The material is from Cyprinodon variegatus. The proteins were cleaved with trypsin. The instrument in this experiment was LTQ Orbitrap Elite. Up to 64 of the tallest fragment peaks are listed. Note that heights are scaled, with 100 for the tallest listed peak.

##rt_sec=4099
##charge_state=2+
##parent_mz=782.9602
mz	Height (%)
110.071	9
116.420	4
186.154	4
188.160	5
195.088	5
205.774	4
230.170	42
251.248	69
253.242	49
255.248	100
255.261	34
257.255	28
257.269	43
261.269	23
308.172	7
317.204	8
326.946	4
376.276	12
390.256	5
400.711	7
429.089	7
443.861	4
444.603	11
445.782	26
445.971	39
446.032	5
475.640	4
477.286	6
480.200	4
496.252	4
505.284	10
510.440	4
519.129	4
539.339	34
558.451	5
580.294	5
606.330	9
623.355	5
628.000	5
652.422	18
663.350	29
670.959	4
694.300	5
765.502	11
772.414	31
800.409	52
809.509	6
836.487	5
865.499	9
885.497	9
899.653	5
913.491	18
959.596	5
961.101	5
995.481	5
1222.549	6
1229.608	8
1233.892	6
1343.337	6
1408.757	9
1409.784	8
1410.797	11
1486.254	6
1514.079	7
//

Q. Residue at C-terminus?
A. Lysine, symbol K.

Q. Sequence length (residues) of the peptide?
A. Peptide length = 10 residues.

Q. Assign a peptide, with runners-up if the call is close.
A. [+229.1629]-STSTGHLIYK[+229.1629] [99%]

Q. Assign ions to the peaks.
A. 376.28 -> y1+; 539.34 -> y2+; 652.42 -> y3+; 765.50 -> y4+; 959.60 -> y6+; 317.20 -> b1+; 505.28 -> b3+; 606.33 -> b4+; 663.35 -> b5+; 800.41 -> b6+; 400.71 -> b6++; 913.49 -> b7+; 390.26 -> a2+; 477.29 -> a3+; 772.41 -> a6+; 885.50 -> a7+; 308.17 -> int. GHL; 110.07 -> immonium H; 230.17 -> cleaved tag

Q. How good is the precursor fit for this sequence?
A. By calculation the m/z is 782.9586, which means an error of +2.0 ppm.